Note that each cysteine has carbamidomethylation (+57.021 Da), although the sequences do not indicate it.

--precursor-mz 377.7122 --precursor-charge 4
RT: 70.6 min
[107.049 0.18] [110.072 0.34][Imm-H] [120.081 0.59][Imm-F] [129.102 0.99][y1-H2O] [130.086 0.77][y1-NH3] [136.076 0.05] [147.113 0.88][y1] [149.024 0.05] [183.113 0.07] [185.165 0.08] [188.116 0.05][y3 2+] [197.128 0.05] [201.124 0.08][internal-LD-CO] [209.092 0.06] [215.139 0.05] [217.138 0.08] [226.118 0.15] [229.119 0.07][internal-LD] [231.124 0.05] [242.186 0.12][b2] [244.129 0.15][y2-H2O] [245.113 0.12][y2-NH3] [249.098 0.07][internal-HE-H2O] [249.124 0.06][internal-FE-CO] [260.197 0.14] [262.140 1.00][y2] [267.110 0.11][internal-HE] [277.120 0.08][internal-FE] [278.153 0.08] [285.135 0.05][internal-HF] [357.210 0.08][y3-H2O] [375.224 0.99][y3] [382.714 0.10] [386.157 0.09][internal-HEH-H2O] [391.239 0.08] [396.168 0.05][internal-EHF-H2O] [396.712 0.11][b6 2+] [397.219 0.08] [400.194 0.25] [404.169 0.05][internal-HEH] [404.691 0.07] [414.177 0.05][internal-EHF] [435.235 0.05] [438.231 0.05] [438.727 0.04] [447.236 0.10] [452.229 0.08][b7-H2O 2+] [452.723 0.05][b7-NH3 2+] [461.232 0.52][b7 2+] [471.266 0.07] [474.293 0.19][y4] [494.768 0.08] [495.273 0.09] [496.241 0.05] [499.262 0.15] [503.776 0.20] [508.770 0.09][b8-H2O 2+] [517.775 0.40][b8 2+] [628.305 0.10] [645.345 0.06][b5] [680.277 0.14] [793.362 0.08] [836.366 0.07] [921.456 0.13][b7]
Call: LKHEHFELVLDK
Assignment confidence: 99%
Modified residues: none
Elemental formula: C70H110N18O19
Monoisotopic mass: 1506.8195 Da
Explained intensity: 74%
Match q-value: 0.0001

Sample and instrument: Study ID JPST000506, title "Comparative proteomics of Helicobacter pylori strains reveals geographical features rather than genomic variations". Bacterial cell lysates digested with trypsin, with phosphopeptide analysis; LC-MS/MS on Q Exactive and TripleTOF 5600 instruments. Experimental condition: organism: Helicobacter pylori. Peptides were produced with trypsin as the protease.